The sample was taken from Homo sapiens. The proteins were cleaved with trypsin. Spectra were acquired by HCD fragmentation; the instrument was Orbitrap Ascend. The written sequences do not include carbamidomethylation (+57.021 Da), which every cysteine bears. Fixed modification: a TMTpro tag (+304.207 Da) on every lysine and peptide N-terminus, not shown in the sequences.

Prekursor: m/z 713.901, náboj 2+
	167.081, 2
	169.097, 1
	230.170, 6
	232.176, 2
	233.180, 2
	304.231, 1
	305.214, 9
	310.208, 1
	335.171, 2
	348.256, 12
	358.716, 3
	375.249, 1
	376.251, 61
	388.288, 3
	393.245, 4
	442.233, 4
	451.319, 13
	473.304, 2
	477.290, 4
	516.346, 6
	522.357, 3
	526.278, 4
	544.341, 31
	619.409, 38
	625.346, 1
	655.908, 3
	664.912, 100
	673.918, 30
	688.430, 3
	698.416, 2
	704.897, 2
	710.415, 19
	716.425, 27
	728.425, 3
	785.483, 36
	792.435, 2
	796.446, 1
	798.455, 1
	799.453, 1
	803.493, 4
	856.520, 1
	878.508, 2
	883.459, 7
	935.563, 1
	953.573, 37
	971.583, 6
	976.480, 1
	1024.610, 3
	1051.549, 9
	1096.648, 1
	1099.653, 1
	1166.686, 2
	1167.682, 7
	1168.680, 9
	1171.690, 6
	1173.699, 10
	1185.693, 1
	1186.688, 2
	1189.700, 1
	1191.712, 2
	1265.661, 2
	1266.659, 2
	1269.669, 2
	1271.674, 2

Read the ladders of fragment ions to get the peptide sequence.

At charge 2+, a precursor m/z of 713.901 gives a neutral mass of 1425.787 Da.

y series, C-terminal residue first, counted from water plus a proton (19.018):
y1 451.319: +432.301 = K(+304.21)
y2 522.357: +71.038 = A
y3 619.409: +97.052 = P
y(n) 883.459: +264.050 = a gap that this step does not resolve
y(n) 1051.549: +168.090 = a gap consistent with A + P
MH+ exceeds the last y ion by 375.25, corresponding to A with the terminal +304.21

b series, read from the N-terminus, beginning at a proton (1.007):
b1 376.251: +375.244 = A with the terminal +304.21
b2 473.304: +97.053 = P
b3 544.341: +71.037 = A
b(n) 976.480: +432.139 = a gap that this step does not resolve
Taking water and the last b ion from MH+ leaves 432.30 = K(+304.21)

Reading, N- to C-terminus: APA[264.050]PAK (unresolved stretches are given as masses).

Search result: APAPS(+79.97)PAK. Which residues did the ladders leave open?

- PS(+79.97): calculated 264.051, observed 264.050
The whole peptide comes to 1425.788 Da, against 1425.787 measured.

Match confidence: confident
Assigned peaks: 451.32 is y1; 522.36 is y2; 619.41 is y3; 883.46 is y5; 442.23 is y5++; 1051.55 is y7; 526.28 is y7++; 376.25 is b1; 473.30 is b2; 544.34 is b3; 976.48 is b7; 688.43 is y4-H3PO4; 785.48 is y5-H3PO4; 393.25 is y5-H3PO4++; 856.52 is y6-H3PO4; 953.57 is y7-H3PO4; 477.29 is y7-H3PO4++; 710.42 is b5-H3PO4; 878.51 is b7-H3PO4; 348.26 is a1; 516.35 is a3; 664.91 is prec-H3PO4++; 704.90 is prec-H2O++; 169.10 is int PA; 305.21 is intact tag